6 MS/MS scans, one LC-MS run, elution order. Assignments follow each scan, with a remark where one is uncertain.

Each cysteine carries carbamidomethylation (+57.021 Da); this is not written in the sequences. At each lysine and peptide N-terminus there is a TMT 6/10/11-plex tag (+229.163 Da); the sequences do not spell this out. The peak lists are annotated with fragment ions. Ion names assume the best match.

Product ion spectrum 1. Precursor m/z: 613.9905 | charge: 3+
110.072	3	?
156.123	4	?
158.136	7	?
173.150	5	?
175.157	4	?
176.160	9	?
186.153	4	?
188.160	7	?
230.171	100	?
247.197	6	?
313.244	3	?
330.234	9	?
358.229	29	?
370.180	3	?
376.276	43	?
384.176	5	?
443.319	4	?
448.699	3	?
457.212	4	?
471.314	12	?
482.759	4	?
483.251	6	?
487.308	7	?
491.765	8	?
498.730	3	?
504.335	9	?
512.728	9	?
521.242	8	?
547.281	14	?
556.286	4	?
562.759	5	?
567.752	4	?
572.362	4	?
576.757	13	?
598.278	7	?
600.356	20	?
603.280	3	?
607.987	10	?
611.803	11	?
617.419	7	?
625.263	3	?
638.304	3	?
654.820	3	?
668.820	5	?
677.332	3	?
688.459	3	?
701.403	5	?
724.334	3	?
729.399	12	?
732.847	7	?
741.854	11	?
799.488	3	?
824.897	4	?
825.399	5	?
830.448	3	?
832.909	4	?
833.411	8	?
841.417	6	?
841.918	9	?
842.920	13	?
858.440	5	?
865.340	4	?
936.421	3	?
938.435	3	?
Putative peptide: no reliable match

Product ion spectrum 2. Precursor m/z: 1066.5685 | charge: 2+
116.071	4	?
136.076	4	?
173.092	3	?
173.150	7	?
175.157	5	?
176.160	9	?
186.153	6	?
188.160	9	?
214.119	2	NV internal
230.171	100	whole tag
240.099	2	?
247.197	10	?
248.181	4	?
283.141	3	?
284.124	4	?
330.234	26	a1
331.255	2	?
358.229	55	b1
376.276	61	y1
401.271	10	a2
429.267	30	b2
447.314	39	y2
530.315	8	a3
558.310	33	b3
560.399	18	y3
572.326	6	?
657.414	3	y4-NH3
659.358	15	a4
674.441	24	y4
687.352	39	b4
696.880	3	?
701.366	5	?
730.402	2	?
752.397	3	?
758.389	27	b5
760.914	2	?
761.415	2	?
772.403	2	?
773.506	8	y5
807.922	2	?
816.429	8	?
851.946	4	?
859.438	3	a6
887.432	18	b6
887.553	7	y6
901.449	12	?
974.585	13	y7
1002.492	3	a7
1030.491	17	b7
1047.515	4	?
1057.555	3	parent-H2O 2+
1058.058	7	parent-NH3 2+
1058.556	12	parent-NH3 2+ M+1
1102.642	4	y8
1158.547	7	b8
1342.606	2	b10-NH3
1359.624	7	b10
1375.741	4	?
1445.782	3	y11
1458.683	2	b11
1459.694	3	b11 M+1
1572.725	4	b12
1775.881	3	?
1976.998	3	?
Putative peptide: QAEEAEE[+14.0157]QSNVNLAK (45%) or QAEEAE[+14.0157]EQSNVNLAK (40%)
The fragments leave the site open.

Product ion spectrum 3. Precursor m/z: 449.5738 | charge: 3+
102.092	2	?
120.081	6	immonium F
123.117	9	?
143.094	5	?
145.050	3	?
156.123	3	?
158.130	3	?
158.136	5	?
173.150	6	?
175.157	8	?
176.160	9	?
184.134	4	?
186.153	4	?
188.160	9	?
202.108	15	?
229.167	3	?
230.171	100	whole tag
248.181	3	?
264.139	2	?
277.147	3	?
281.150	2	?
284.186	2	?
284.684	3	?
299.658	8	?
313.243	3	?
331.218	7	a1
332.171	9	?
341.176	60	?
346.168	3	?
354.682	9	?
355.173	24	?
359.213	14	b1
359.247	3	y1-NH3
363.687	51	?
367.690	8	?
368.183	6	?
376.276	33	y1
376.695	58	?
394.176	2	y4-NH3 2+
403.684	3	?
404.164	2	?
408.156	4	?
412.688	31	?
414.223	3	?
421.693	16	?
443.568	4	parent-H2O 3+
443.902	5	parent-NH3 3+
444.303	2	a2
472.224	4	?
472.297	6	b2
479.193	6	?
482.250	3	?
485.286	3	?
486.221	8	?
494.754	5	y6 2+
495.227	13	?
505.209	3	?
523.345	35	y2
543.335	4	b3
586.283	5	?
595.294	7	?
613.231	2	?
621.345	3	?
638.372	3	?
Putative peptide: EIAQDFK plus a calcium ion in place of two protons (+37.947 Da), site not determined (90%)

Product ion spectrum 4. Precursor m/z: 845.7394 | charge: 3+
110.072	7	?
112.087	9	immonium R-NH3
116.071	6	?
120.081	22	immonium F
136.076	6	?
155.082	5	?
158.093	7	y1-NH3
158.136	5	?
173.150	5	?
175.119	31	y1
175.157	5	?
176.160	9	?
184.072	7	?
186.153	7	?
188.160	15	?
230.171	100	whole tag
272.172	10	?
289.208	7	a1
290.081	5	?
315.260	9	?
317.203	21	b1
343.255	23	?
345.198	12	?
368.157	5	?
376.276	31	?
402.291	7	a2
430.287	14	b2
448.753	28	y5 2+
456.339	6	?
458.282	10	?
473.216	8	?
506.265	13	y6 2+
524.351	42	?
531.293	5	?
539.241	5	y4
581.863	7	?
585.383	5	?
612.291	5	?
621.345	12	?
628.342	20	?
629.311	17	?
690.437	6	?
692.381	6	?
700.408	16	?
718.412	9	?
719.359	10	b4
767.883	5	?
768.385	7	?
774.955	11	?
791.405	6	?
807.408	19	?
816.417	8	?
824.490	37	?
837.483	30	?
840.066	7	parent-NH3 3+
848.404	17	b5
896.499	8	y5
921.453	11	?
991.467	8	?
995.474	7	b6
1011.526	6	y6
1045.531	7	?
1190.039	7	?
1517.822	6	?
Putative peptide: SICEEFSQQADDKGCFR (99%)

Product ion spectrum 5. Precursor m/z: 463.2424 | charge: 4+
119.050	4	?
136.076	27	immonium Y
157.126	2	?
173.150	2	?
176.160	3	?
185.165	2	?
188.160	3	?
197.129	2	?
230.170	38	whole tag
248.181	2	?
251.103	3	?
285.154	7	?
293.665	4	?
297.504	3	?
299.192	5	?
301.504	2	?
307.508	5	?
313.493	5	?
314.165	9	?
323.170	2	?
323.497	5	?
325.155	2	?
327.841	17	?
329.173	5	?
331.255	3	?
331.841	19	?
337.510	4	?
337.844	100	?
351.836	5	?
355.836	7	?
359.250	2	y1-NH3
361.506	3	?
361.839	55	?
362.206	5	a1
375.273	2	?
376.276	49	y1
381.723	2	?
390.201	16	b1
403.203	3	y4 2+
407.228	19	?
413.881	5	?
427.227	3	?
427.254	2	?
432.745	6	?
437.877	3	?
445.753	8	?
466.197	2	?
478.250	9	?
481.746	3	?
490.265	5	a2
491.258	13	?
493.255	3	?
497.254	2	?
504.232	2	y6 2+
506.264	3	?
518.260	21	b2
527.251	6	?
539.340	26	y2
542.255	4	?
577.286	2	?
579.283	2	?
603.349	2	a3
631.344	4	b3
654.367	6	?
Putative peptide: CQILVSDIDYK plus a calcium ion in place of two protons (+37.947 Da), site not determined (90%)

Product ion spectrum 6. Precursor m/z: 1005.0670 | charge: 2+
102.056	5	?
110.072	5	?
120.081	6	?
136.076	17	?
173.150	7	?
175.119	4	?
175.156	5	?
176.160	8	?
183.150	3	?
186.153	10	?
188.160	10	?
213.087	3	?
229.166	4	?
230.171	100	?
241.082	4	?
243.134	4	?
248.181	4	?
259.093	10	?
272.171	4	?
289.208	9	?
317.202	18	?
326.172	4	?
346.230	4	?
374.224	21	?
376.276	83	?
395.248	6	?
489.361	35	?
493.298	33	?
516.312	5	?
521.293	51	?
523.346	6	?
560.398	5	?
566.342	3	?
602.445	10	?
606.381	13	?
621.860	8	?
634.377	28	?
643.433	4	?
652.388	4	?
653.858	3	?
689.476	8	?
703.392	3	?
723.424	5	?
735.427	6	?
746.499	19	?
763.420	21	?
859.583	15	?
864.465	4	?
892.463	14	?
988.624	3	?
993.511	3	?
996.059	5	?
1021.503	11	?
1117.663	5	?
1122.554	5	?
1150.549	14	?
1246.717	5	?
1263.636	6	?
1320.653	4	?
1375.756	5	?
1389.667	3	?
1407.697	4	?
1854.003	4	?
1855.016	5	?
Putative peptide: no reliable match

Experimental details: The sample was sourced from Mus musculus. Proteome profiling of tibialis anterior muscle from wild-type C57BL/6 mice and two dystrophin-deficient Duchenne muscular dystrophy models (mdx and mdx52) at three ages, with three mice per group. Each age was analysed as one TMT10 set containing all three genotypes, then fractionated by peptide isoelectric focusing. Recorded for this sample: strain: C57BL/6 background; material: tibialis anterior muscle; health: mixed: healthy and Duchenne muscular dystrophy models; multiplexed genotypes: wild type, mdx, mdx52 (3 mice each); fraction: IEF fraction 36. Digest: trypsin. Note that the data were acquired on Q Exactive with HCD fragmentation.